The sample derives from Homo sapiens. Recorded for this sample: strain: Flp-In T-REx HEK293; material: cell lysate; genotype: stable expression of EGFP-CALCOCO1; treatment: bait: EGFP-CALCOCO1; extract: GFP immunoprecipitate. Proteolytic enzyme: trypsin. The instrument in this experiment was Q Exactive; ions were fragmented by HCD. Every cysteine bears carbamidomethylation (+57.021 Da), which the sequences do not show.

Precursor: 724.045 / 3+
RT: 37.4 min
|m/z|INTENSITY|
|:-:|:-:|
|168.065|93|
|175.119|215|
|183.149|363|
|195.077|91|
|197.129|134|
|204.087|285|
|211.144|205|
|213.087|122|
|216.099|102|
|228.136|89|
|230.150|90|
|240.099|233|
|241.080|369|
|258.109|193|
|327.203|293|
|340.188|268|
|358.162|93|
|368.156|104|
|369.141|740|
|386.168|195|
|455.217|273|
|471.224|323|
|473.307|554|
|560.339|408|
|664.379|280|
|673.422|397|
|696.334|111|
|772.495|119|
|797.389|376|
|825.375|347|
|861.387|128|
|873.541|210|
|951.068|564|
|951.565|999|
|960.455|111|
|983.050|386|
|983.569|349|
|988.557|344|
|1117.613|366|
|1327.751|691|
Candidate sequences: {"QEQINTEPLEDTVLSPTKK": "secure"}
Theoretical neutral mass: 2169.1165 Da
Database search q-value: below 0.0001
Species: Homo sapiens
Neutral mass: 2169.113 Da
Peak identities: 183.149 (PL-CO internal); 211.144 (PL internal); 216.099 (NT internal); 228.136 (IN internal); 230.150 (TK internal); 240.099 (b2-H2O); 241.080 (b2-NH3); 258.109 (b2); 327.203 (PTK internal); 340.188 (EPL internal); 358.162 (LED internal); 368.156 (b3-H2O); 369.141 (b3-NH3); 386.168 (b3); 455.217 (PLED internal); 473.307 (y4); 560.339 (y5); 664.379 (y12++); 673.422 (y6); 696.334 (b6-H2O); 772.495 (y7); 825.375 (b7-H2O); 873.541 (y8); 1117.613 (y10); 1327.751 (y12)